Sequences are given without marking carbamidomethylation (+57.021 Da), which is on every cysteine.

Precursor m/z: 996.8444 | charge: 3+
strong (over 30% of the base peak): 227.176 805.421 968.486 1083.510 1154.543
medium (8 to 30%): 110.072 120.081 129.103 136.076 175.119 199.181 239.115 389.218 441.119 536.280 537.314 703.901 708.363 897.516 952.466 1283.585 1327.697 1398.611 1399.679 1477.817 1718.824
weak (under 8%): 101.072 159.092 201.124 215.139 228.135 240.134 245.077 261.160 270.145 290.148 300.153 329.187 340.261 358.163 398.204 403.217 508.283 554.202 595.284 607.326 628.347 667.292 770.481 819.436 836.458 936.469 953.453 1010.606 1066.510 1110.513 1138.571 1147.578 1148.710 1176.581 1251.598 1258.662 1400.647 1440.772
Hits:
1. LLLSSQKPPALEEALDEADYPTAFVDR | 0.99
Precursor mass error: -0.5 ppm | Matched intensity: 68% | Order not fixed by the main ion series: S4-K7, P8-L11
Assignments:
101.07 Q immonium
120.08 F immonium
136.08 Y immonium
175.12 y1
199.18 a2
201.12 int LS
227.18 b2
245.08 int DE
270.15 int PTA
290.15 y2
340.26 b3
358.16 int LDE
389.22 y3
403.22 y7++
536.28 y4
607.33 y5
703.90 b13++
708.36 y6
770.48 b7
805.42 y7
968.49 y8
1083.51 y9
1148.71 b11
1154.54 y10
1283.59 y11
1398.61 y12
1477.82 b14

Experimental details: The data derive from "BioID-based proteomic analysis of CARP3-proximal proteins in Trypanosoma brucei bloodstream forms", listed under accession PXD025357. The sample is from Trypanosoma brucei. The sample: material: cells; time: bloodstream form. Enzyme used for proteolysis: trypsin. Spectrometer: Q Exactive. Fragments with a clear isotope pattern were recalculated as singly charged ions.